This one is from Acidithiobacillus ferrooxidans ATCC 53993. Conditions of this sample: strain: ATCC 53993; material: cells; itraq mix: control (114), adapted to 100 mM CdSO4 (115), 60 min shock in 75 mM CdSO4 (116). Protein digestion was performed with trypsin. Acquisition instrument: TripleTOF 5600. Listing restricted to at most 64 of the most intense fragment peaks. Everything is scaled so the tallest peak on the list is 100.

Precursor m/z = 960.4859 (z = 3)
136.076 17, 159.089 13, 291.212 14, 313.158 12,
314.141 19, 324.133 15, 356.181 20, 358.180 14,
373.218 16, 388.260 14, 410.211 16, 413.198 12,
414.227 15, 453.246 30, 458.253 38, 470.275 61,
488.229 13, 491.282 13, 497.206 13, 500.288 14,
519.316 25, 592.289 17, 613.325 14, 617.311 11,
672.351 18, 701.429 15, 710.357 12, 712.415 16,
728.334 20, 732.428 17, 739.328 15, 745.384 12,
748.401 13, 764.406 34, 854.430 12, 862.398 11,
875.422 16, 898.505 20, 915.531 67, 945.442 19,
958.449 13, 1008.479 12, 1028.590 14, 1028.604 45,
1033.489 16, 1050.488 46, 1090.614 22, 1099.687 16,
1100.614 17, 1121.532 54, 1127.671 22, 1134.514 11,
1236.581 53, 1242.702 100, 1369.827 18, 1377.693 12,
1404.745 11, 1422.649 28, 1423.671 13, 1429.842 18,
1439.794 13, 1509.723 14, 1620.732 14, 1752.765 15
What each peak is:
373.22	y3 +PTR
470.28	y4 +P
764.41	y6 +FF
1050.49	y9 +GND
1121.53	y10 +A
1236.58	y11 +D
1422.65	y12 +W
1752.77	y15 +DQS
519.32	b3 +[+144.1021]-AFR
915.53	b7
1028.60	b8 +L
1127.67	b9 +V
1242.70	b10 +D
453.25	y4-NH3
862.40	y7-NH3
488.23	y8-H2O++
1033.49	y9-NH3
1620.73	y14-NH3
712.42	b5-NH3
898.51	b7-NH3
1439.79	b12-H2O
Shortlist:
1. [+144.1021]-AFRPLADLVDQSWDAGNDFFPPTR (confidence 0.99)
Modifications: an iTRAQ 4-plex tag on the N-terminus | Calculated mass: 2878.4160 Da | Mass error: +6.9 ppm | Explained intensity: 51% | Cleavages seen: 12 of 23 | Protein: Succinyl-diaminopimelate desuccinylase (dapE, B5ES53) | Position in protein: 209-232 | Species: Acidithiobacillus ferrooxidans | Stretches of unproven order: A1-R3, P4-D7, Q11-S12, G16-D18, P22-R24